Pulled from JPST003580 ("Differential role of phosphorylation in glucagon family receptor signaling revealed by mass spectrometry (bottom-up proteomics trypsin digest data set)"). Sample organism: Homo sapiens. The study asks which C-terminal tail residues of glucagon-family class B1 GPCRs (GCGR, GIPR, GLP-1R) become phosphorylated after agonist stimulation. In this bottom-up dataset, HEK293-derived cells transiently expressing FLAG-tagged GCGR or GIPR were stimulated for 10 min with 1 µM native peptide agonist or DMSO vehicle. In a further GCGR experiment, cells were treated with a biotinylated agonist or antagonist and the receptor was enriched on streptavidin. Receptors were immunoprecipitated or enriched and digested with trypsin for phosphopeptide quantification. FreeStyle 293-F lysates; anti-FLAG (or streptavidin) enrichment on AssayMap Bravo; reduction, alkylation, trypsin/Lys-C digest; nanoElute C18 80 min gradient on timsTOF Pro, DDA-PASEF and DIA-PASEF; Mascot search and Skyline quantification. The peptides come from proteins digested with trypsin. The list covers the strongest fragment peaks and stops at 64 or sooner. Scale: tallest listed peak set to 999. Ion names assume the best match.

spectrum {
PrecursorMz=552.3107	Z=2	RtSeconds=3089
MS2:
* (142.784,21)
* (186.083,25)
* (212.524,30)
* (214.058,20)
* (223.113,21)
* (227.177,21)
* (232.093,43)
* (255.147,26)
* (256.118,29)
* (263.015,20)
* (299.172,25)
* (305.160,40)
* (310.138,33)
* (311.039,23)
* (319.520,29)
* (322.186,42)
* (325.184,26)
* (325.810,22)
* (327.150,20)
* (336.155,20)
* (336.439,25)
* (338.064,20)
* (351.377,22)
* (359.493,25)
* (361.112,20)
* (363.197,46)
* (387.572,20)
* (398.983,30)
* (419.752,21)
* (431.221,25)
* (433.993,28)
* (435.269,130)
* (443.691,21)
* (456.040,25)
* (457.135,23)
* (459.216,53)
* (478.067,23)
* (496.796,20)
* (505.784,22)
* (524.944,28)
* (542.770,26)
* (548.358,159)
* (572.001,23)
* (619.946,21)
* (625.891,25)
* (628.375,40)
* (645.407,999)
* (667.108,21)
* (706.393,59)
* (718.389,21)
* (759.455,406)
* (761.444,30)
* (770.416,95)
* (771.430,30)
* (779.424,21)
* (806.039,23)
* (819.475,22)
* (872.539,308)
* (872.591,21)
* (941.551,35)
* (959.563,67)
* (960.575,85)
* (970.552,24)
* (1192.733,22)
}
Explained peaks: y2 at 322.186; y3 at 435.269; y4 at 548.358; y5 at 645.407; y6 at 759.455; y7 at 872.539; y8 at 959.563; b2 at 232.093; b4 at 459.216; y2-NH3 at 305.160; y5-NH3 at 628.375; y8-H2O at 941.551; a4 at 431.221; internal LNP at 325.184
Interpretation: [Carbamidomethyl]-SSLNPILFR [fairly high]
PTMs: carbamidomethylation on the N-terminus; Chemical formula: C50H82N14O14; Precursor mass error: -6.0 ppm; Cleavages seen: 7 of 8; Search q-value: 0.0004; From protein: Dolichyl-diphosphooligosaccharide--protein glycosyltransferase 48 kDa subunit (DDOST, P39656); Organism: Homo sapiens; Stretches of unproven order: F8-R9